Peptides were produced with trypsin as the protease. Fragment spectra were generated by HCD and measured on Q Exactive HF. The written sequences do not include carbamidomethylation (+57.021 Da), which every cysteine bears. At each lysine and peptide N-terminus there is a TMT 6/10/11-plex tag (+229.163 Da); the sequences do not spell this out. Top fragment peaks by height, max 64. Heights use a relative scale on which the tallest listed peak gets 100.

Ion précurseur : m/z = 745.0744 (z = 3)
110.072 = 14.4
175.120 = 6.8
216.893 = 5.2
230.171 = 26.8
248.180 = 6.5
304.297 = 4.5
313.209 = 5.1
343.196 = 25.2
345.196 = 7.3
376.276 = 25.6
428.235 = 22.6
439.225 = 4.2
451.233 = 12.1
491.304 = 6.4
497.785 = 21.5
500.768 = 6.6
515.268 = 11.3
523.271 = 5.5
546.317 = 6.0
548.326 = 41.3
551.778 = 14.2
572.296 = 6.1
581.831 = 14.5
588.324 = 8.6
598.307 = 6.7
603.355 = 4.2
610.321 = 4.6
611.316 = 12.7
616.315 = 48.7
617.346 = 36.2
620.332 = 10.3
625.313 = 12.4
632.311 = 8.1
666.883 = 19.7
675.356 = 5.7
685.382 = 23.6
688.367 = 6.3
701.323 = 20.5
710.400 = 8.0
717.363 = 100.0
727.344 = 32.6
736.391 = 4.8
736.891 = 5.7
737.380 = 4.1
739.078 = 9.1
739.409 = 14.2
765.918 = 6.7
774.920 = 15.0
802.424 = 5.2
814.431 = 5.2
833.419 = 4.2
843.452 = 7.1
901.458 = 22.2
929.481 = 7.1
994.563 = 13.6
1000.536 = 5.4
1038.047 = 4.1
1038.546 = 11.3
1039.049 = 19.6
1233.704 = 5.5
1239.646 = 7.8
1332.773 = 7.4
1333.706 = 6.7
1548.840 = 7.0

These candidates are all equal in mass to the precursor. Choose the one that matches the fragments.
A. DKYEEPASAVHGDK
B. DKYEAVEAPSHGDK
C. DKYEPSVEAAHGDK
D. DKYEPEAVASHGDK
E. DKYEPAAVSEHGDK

The peptide is DKYEPAAVSEHGDK (E). Matched b and y ions by option: 14 for A, 14 for B, 16 for C, 15 for D and 25 for E.

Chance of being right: 99%
Fragment ions:
  110.07 H immonium
  230.17 intact tag
  343.20 y4^2
  345.20 b1
  376.28 y1
  451.23 y6^2
  491.30 y2
  497.79 b4^2
  500.77 y7^2
  546.32 b5^2
  548.33 y3
  581.83 b6^2
  617.35 b7^2
  620.33 y10^2
  666.88 b8^2
  685.38 y4
  710.40 b9^2
  739.08 p-18^3
  739.41 p-17^3
  765.92 b10-18^2
  774.92 b10^2
  814.43 y5
  843.45 b11^2
  901.46 y6
  929.48 b13^2
  994.56 b4
  1000.54 y7
  1239.65 y10
  1332.77 b8
  1548.84 b10